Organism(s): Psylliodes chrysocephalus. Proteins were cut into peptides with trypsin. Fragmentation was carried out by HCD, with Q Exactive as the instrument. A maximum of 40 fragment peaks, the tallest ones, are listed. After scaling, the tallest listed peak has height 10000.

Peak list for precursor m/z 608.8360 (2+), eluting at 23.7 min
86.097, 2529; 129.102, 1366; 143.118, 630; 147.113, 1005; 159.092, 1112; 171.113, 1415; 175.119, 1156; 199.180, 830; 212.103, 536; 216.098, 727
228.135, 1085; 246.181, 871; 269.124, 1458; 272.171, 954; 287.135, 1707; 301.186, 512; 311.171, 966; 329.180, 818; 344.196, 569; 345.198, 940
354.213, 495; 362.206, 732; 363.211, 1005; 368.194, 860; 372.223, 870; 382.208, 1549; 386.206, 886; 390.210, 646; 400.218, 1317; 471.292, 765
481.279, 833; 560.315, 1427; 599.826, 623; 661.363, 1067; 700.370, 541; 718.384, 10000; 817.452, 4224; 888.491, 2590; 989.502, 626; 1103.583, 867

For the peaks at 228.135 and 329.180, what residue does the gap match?
With a residue mass of 101.048, threonine (T) matches the gap of 101.045.

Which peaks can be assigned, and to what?
718.384	y7
817.452	y8
888.491	y9
86.097	L/I immonium
287.135	internal GGTA
382.208	b5-H2O
560.315	y5
171.113	b2
400.218	b5
175.119	y1
228.135	b3
661.363	y6
311.171	b4-H2O
386.206	internal TGLN
372.223	a5
1103.583	y12
481.279	b6-H2O
329.180	b4
216.098	internal NT
390.210	y3
143.118	a2
599.826	prec-H2O++
700.370	y7-H2O
301.186	a4

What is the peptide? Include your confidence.
1. LGGTAVGTGLNTR - 0.99

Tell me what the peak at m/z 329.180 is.
It is b4 at m/z 329.180: the first 4 residues (LGGT), charge 1+.

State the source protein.
fumarate hydratase (PSYICH_LOCUS5614, A0A9P0GC51), residues 266 to 278.